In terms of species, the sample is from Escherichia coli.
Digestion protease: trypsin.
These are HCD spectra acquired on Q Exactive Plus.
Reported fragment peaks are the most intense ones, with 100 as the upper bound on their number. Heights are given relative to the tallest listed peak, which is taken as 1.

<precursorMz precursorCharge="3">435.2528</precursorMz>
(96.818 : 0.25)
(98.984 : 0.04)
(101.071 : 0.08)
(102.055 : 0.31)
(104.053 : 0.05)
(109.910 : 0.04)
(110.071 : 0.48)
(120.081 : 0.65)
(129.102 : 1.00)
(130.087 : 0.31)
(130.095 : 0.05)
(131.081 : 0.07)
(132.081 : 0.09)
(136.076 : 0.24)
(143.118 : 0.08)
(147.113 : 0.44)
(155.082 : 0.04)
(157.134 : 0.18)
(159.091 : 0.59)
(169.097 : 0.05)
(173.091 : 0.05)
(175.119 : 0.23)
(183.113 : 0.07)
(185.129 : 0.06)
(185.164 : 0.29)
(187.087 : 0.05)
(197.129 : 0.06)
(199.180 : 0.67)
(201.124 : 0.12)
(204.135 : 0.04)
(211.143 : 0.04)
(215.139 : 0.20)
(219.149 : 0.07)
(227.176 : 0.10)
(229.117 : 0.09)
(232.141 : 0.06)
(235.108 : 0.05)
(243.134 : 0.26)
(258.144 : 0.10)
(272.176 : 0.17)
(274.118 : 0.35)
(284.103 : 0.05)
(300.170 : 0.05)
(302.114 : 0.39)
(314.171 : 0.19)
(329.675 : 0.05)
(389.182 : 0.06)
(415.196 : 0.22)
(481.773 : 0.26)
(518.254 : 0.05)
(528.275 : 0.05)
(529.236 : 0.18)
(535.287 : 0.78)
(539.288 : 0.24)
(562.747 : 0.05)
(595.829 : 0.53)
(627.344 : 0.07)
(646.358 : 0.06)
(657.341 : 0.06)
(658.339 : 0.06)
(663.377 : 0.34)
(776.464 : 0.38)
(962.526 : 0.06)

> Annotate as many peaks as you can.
{"147.11": "y1", "535.29": "y4", "663.38": "y5", "776.46": "y6", "481.77": "y7++", "539.29": "y8++", "595.83": "y9++", "227.18": "b2", "528.28": "b4", "129.10": "y1-H2O", "130.09": "y1-NH3", "258.14": "y2-NH3", "518.25": "y4-NH3", "646.36": "y5-NH3", "199.18": "a2", "201.12": "LD-CO internal", "229.12": "LD internal", "272.18": "WI-CO internal", "274.12": "DW-CO internal", "300.17": "WI internal", "302.11": "DW internal", "389.18": "PYQ internal", "415.20": "LDW internal", "101.07": "Imm-Q", "136.08": "Imm-Y", "159.09": "Imm-W"}

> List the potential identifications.
* ILDWIKPYQK (99%)

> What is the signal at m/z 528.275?
The ion b4 accounts for m/z 528.275: the first 4 residues (ILDW), charge 1+.

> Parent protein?
Acetyl-coenzyme A synthetase (acs, Q8X5T5), residues 45 to 54.